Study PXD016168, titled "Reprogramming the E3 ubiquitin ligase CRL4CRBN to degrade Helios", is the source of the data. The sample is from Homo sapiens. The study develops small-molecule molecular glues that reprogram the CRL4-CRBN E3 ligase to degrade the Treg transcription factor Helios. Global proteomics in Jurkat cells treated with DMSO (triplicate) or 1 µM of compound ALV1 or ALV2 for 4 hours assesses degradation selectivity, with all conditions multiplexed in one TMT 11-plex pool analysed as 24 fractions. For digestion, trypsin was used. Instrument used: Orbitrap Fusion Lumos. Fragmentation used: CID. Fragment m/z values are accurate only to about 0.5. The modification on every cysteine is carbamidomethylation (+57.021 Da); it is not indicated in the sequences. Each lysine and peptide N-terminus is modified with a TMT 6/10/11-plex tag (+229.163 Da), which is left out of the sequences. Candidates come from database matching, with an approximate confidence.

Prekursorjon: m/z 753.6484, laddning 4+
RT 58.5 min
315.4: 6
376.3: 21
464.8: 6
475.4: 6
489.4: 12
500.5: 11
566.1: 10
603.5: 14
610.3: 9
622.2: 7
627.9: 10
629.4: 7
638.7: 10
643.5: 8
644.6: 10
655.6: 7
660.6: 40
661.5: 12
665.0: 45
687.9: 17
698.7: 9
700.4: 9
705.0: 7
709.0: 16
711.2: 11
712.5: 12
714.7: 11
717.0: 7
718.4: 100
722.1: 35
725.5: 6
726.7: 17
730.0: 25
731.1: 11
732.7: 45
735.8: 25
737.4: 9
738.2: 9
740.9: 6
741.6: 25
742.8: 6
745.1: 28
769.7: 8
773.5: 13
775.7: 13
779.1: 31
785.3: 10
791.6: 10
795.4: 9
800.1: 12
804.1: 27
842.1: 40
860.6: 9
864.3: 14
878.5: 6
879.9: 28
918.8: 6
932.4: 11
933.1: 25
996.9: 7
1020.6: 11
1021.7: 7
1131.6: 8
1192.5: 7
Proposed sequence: RQDLEVEVRDEQHQCSLGNLK - near certain, 99%
Modifications: only the fixed ones | Molecular formula: C120[13C]8H213N37[15N]2O42S | Calculated mass: 3010.5660 Da | Explained intensity: 46% | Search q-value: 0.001 | Measured neutral mass: 3010.564 Da
Assignments: b3^2+ (315.4), y1 (376.3), y2 (489.4), y3 (603.5), b3 (629.4), y14^3+ (638.7), y4-NH3 or y9^2+ (643.5), y4 (660.6), y4 M+1 (661.5), b14^3+ (665.0), b15^3+ (718.4), b4-NH3 (725.5), b10^2+ (735.8), y5 (773.5), y18^3+ (795.4), b11^2+ (800.1), b18^3+ (804.1), b19^3+ (842.1), y6 (860.6), b12^2+ (864.3), b13^2+ (932.4), y7 (1020.6), y18^2+ (1192.5)